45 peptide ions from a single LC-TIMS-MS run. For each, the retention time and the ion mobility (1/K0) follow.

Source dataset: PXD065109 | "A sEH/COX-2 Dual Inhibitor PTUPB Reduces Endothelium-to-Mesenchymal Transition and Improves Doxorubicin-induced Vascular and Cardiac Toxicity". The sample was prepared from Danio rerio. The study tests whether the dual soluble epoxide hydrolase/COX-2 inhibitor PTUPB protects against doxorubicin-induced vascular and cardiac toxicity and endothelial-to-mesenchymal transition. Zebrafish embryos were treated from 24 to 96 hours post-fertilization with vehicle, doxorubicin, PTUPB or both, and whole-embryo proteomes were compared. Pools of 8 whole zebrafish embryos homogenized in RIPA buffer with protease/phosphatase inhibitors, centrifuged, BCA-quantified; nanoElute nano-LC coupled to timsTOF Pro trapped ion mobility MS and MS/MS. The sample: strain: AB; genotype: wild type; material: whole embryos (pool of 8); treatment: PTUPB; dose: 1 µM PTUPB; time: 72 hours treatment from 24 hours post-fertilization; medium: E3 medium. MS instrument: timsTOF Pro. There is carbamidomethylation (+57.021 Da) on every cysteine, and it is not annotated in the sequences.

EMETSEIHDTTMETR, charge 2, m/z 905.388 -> 1/K0 1.071, RT 57.6 min
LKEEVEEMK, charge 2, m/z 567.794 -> 1/K0 0.873, RT 22.6 min
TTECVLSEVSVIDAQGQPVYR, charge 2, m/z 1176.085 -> 1/K0 1.239, RT 60.9 min
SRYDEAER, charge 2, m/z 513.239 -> 1/K0 0.782, RT 15.8 min
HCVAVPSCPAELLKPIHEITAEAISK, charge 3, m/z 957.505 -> 1/K0 1.024, RT 68.9 min
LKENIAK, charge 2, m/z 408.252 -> 1/K0 0.732, RT 18.2 min
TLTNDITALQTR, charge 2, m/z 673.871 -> 1/K0 0.928, RT 56.0 min
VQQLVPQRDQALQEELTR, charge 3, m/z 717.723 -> 1/K0 0.864, RT 64.6 min
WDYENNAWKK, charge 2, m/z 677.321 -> 1/K0 0.946, RT 64.1 min
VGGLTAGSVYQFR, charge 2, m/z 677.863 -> 1/K0 0.953, RT 58.4 min
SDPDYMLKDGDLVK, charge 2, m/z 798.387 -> 1/K0 1.033, RT 63.5 min
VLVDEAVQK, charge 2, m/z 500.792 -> 1/K0 0.806, RT 26.8 min
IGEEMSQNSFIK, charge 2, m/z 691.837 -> 1/K0 0.934, RT 55.7 min
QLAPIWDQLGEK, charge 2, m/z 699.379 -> 1/K0 0.915, RT 67.4 min
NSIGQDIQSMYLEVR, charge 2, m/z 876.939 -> 1/K0 1.062, RT 66.9 min
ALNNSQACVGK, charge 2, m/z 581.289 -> 1/K0 0.858, RT 19.8 min
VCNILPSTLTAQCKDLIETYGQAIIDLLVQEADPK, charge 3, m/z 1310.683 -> 1/K0 1.261, RT 69.1 min
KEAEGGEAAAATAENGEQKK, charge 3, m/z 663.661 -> 1/K0 0.937, RT 18.5 min
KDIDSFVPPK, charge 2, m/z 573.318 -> 1/K0 0.863, RT 30.0 min
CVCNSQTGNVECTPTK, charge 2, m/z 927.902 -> 1/K0 1.050, RT 21.6 min
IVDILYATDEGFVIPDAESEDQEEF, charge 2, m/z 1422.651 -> 1/K0 1.336, RT 66.1 min
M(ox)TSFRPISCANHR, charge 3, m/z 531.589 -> 1/K0 0.782, RT 23.5 min
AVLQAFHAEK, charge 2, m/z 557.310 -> 1/K0 0.904, RT 28.5 min
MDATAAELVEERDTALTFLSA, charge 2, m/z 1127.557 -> 1/K0 1.206, RT 67.6 min
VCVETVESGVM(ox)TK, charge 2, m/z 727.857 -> 1/K0 0.945, RT 43.0 min
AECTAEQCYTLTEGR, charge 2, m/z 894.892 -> 1/K0 1.038, RT 40.9 min
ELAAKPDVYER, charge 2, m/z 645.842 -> 1/K0 0.891, RT 25.5 min
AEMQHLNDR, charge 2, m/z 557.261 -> 1/K0 0.847, RT 19.0 min
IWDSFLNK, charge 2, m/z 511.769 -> 1/K0 0.815, RT 64.9 min
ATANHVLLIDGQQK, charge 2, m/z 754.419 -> 1/K0 1.008, RT 29.9 min
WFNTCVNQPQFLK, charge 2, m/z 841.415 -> 1/K0 1.031, RT 67.0 min
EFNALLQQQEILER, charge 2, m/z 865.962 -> 1/K0 1.071, RT 63.4 min
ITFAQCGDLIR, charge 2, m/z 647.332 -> 1/K0 0.909, RT 59.7 min
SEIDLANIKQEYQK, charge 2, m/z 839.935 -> 1/K0 1.091, RT 62.7 min
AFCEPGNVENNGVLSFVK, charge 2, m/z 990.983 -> 1/K0 1.128, RT 66.5 min
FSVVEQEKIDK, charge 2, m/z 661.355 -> 1/K0 0.941, RT 62.6 min
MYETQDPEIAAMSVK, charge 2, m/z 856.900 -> 1/K0 1.054, RT 55.5 min
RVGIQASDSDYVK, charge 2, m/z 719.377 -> 1/K0 0.978, RT 26.2 min
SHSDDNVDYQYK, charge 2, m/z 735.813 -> 1/K0 0.943, RT 21.5 min
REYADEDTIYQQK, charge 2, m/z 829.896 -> 1/K0 1.005, RT 25.0 min
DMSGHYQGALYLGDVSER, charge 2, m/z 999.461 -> 1/K0 1.123, RT 63.1 min
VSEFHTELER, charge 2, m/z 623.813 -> 1/K0 0.924, RT 27.2 min
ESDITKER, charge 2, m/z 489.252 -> 1/K0 0.786, RT 16.1 min
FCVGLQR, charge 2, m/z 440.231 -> 1/K0 0.761, RT 31.7 min
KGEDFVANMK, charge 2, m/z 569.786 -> 1/K0 0.878, RT 26.9 min